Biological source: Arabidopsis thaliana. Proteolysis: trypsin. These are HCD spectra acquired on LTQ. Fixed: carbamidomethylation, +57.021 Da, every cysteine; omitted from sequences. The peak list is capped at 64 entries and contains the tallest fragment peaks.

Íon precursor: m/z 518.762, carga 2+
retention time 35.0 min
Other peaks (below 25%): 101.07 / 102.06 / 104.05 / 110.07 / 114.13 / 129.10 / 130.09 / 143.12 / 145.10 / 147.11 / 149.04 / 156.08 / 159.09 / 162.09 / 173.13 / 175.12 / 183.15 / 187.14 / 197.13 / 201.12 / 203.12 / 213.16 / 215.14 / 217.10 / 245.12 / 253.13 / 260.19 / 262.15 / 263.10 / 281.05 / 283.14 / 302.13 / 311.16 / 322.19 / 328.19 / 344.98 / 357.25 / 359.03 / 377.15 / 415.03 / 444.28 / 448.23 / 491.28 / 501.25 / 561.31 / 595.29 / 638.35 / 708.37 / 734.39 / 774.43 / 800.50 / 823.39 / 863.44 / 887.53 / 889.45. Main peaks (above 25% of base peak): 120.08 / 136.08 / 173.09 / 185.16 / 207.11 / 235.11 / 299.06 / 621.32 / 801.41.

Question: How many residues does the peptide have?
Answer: Peptide length = 8 residues.

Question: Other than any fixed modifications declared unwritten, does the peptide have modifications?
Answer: No, none.

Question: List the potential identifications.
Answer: FDNVLWSR [98%]

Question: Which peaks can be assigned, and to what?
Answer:
y1 175.12
y2 262.15
y3 448.23
y4 561.31
y6 774.43
y7 889.45
b2 263.10
b3 377.15
y2-NH3 245.12
y5-NH3++ 322.19
a2 235.11
imm F 120.08
imm W 159.09

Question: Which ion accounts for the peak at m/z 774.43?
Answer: The peak at m/z 774.43 is the ion y6, which here means the last 6 residues (NVLWSR), charge 1+.